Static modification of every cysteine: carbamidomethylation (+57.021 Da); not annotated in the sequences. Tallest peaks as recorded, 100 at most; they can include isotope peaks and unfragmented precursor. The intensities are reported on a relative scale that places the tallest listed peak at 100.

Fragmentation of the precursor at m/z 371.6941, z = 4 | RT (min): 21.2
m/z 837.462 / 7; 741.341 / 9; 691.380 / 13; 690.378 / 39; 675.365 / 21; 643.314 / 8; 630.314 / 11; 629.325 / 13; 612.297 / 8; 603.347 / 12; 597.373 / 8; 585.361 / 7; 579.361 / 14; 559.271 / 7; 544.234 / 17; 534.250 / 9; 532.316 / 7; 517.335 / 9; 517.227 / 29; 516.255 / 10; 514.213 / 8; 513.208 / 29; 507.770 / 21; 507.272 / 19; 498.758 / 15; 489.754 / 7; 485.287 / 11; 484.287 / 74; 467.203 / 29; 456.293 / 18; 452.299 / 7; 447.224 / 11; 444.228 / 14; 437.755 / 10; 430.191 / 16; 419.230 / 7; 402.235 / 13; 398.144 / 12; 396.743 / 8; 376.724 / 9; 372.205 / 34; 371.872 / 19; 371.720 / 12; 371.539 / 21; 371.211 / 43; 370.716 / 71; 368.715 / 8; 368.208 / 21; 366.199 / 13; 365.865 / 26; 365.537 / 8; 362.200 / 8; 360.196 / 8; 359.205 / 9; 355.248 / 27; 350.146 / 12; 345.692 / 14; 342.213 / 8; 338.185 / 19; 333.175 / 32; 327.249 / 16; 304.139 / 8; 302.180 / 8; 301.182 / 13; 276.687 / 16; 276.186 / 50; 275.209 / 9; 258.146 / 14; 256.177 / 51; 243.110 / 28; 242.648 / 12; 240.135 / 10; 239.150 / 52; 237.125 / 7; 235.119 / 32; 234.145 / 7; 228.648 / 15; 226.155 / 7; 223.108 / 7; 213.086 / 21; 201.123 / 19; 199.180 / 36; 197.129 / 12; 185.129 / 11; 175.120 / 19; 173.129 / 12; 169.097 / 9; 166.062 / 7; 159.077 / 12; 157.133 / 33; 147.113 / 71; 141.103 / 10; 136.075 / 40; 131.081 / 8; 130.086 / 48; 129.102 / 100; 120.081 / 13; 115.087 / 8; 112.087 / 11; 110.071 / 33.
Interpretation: PHS(+27.99)YPALSAEQKK - 0.80 / (+27.99)-PHSYPALSAEQKK - 0.10
Measured neutral mass: 1482.747 Da
Interpreted peaks (best match): y1-H2O at 129.102, y1 at 147.113, y1-NH3 at 130.086, imm. Y at 136.075, y6 at 690.378, imm. H at 110.071, b2 at 235.119, b4 at 513.208, y4-NH3++ at 258.146, y6++ at 345.692, y6 iso1 at 691.380, y7++ at 402.235, y5 at 603.347, b3 at 350.146, y8++ at 437.755, y2 at 275.209, b4 iso1 at 514.213, y5++ at 302.180, y4 at 532.316

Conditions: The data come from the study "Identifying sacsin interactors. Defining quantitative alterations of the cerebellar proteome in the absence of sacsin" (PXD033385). Species listed for the study: Homo sapiens and Mus musculus. The sample: strain: C57BL/6; material: cerebellum; genotype: Sacs knockout; extract: whole tissue lysate (8 M urea); method: Orbitrap Exploris 480. Protease used: trypsin. Fragmentation was done with HCD.